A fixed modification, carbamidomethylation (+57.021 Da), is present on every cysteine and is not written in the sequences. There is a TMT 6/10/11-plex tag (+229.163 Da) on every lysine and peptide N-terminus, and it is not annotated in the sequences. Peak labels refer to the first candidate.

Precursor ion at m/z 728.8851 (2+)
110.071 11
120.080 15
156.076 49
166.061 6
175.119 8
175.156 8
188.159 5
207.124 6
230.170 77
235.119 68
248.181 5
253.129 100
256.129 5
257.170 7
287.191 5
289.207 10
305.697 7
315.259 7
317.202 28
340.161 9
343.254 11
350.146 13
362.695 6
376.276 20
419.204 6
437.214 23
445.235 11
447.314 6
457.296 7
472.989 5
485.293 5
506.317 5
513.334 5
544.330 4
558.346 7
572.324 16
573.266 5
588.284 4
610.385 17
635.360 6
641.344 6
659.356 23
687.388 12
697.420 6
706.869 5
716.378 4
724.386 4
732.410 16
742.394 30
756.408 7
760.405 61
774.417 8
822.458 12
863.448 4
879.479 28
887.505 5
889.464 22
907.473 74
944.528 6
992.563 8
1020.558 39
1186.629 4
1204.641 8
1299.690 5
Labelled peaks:
immonium H: 110.071
immonium F: 120.080
y1: 156.076
cleaved tag: 230.170
y2-H2O: 235.119
y2: 253.129
internal PAS: 256.129
a1: 289.207
b1: 317.202
y3: 340.161
y4-H2O: 419.204
y4: 437.214
a3: 457.296
b3: 485.293
a4: 544.330
b4: 572.324
b5-H2O: 641.344
b5: 659.356
a6: 732.410
b6-H2O: 742.394
b6: 760.405
a7: 879.479
b7-H2O: 889.464
b7: 907.473
a8: 992.563
b8: 1020.558
b10-H2O: 1186.629
b10: 1204.641
Sequences that fit:
#1 SPASSTFLPSPH (99%)
Chemical formula: C63[13C]4H102N15[15N]O20
Monoisotopic mass: 1455.7561 Da
Precursor error: -0.3 ppm
Matched intensity: 74%
Observed mass: 1455.756 Da
Peptide ends: one end was not made by the enzyme

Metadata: Sample source (organism): Mus musculus. Recorded for this sample: strain: C57BL/6J; genotype: wild type. Peptides were produced with trypsin as the protease. Analysis was carried out on Orbitrap Fusion Lumos.